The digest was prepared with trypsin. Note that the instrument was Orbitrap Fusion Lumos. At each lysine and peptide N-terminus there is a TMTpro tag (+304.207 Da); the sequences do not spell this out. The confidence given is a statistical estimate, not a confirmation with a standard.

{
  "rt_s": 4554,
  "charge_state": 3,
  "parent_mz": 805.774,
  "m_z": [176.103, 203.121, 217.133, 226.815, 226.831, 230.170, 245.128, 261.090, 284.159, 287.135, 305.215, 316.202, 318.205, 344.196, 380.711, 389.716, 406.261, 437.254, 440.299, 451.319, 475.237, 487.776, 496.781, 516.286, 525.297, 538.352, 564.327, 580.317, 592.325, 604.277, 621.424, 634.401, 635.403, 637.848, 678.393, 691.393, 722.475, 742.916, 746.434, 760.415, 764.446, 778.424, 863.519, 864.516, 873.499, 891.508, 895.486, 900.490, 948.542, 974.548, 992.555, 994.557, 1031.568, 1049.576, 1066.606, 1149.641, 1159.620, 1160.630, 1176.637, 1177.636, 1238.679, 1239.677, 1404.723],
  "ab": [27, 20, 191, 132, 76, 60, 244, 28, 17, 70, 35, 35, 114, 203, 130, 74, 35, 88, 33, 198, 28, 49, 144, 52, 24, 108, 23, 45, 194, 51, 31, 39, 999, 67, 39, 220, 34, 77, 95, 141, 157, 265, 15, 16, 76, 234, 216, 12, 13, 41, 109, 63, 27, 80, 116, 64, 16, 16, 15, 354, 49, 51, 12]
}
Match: TGEVSLTGQPFVMEPSK, high, 99%
Modified residues: only the fixed ones | Calculated monoisotopic mass: 2414.3012 Da | Share of listed intensity explained: 77% | Bonds covered: 14 of 16 | Precursor neutral mass: 2414.300 Da | Termini: one end was not made by the enzyme | Stretches of unproven order: G2-E3, P10-F11
Identified fragments: internal PF-CO at 217.133, internal PF at 245.128, internal ME at 261.090, internal TGQ at 287.135, tag ion at 305.215, y3++ at 318.205, internal PFV at 344.196, b1+ at 406.261, y1+ at 451.319, internal PFVM at 475.237, y2+ at 538.352, a3+ at 564.327, b3+ at 592.325, internal PFVME at 604.277, y3+ at 635.403, b4+ at 691.393, y4-H2O+ at 746.434, b5-H2O+ at 760.415, y4+ at 764.446, b5+ at 778.424, a6+ at 863.519, a6+ 13C at 864.516, b6-H2O+ at 873.499, b6+ at 891.508, y5+ at 895.486, b7-H2O+ at 974.548, b7+ at 992.555, y6+ at 994.557, b8-H2O+ at 1031.568, b8+ at 1049.576, a9+ at 1149.641, b9-H2O+ at 1159.620, b9-H2O+ 13C at 1160.630, b9+ at 1177.636, y8+ at 1238.679, y8+ 13C at 1239.677, b11-NH3+ at 1404.723